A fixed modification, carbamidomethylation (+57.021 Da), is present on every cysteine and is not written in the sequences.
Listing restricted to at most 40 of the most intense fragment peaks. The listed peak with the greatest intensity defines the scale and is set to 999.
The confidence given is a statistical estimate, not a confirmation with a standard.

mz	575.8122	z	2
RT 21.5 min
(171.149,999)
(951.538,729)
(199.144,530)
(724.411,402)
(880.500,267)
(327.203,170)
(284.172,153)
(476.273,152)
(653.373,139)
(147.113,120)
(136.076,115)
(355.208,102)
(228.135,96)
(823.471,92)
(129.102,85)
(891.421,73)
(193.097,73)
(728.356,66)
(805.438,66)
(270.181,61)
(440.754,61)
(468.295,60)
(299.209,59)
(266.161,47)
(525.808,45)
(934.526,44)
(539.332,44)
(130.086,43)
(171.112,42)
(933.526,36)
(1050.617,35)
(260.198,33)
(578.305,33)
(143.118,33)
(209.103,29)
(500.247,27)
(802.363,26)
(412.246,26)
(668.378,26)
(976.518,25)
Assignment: RIDDVEYIK
Estimated probability: 90%
Molecular formula: C51H83N13O17
Calculated monoisotopic mass: 1149.6030 Da
Share of listed intensity explained: 11%
Cleavages seen: 4 of 8
Precursor neutral mass: 1149.610 Da
Stretches of unproven order: R1-D4, V5-E6
Matched peaks:
ion	m/z
y1	147.113
imm Y	136.076
y1-H2O	129.102
b7	891.421
b6	728.356
y1-NH3	130.086
y2	260.198
b4	500.247
Likely also present: VVAGVANALAHK [z=2] - b2 199.144, b3 270.181, y2 284.172, b4 327.203, y3 355.208, y4 468.295, y5 539.332, y6 653.373, y7 724.411, y9 880.500, y10 951.538

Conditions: The sample: organism: Plasmodium falciparum; strain: NF54; extract: streptavidin pull-down of biotinylated proteins; method: nanoLC-MS/MS Orbitrap Exploris 480 DDA positive mode. The digest was prepared with trypsin. Fragmented by HCD.